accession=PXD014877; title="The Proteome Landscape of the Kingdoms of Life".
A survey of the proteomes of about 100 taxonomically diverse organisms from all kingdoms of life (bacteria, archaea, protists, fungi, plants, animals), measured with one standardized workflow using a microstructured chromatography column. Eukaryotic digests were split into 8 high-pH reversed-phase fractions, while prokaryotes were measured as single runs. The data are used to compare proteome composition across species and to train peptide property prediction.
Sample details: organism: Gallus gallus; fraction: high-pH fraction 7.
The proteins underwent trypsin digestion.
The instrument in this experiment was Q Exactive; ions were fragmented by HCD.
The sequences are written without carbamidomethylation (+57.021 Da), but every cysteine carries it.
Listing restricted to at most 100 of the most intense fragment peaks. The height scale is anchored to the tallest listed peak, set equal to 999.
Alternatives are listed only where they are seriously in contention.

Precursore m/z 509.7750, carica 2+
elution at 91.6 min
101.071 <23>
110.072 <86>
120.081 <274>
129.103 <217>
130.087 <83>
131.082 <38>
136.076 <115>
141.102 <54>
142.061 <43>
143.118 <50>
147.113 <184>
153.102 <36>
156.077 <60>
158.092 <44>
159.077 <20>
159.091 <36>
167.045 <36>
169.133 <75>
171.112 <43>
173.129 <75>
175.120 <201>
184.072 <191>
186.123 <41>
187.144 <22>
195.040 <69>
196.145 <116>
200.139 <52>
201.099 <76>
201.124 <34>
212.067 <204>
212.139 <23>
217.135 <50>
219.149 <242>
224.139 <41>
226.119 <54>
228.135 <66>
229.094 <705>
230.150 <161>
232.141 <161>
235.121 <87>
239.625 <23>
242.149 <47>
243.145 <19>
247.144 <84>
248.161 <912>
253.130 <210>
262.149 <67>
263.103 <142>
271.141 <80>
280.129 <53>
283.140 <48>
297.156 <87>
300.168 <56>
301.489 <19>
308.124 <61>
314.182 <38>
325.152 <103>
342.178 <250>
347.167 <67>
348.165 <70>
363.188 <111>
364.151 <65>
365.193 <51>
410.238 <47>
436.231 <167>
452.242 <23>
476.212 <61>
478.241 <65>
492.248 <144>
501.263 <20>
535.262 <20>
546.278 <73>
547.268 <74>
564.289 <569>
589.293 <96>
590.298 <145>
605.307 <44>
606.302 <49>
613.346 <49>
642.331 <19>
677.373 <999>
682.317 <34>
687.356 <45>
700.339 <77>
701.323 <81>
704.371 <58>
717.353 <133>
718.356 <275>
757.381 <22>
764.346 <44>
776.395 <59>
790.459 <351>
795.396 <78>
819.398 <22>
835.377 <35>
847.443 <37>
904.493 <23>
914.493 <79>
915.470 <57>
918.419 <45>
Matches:
* NNIIQAW(kyn)R	90%
Calculated monoisotopic mass: 1017.5356 Da; Mass error: -0.1 ppm; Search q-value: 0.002; Precursor neutral mass: 1017.535 Da
Peak annotations: 101.071 imm Q, 158.092 y(1)-17, 159.091 imm W, 175.120 y(1), 201.099 a(2), 212.067 b(2)-17, 229.094 b(2), 314.182 a(3), 325.152 b(3)-17, 342.178 b(3), 348.165 y(2)-17, 365.193 y(2), 436.231 y(3), 501.263 parent-17(2+), 546.278 y(4)-18, 547.268 y(4)-17, 564.289 y(4), 677.373 y(5), 790.459 y(6), 904.493 y(7)